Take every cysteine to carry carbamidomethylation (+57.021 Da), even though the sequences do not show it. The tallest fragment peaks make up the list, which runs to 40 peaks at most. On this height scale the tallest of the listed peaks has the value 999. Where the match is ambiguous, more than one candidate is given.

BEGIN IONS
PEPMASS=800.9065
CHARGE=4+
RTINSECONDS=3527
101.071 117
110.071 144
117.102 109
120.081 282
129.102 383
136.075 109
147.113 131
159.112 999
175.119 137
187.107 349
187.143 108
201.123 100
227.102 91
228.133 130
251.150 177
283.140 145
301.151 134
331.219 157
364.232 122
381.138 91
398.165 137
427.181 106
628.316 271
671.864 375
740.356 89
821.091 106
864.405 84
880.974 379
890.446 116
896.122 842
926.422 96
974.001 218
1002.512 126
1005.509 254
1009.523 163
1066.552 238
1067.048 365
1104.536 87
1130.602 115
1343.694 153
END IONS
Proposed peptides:
1. SVGDGVPEAEKNAGEPENTYILRPVFQQR (high)
Mods: none
Formula: C139H218N40O47
Calculated mass: 3199.5898 Da
Share of listed intensity explained: 61%
Cleavages seen: 8 of 28
Source protein: Dynein light chain Tctex-type protein 2B (DYNLT2B, Q8WW35)
Position in protein: 10-38
Protein's organism: Homo sapiens
Precursor neutral mass: 3199.597 Da
Identified fragments: a2 159.112, y23(3+) 896.122, y14(2+) 880.974, y18(2+) M+1 1067.048, b2 187.107, imm(F) 120.081, y27(3+) 1005.509, y18(2+) 1066.552, y16(2+) 974.001, y17(2+) 1009.523, y23(2+) 1343.694, b5-H2O 398.165, y1 175.119, imm(Q) 101.071, y19(2+) 1130.602, imm(Y) 136.075, int(PEAE) 427.181, int(PE) 227.102

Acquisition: The origin of the sample is Homo sapiens. Ejaculated human spermatozoa proteins fractionated and trypsin-digested; shotgun LC-MS/MS on Q Exactive instruments, with targeted LC-SRM and immunohistochemistry validation. The method of fragmentation was HCD.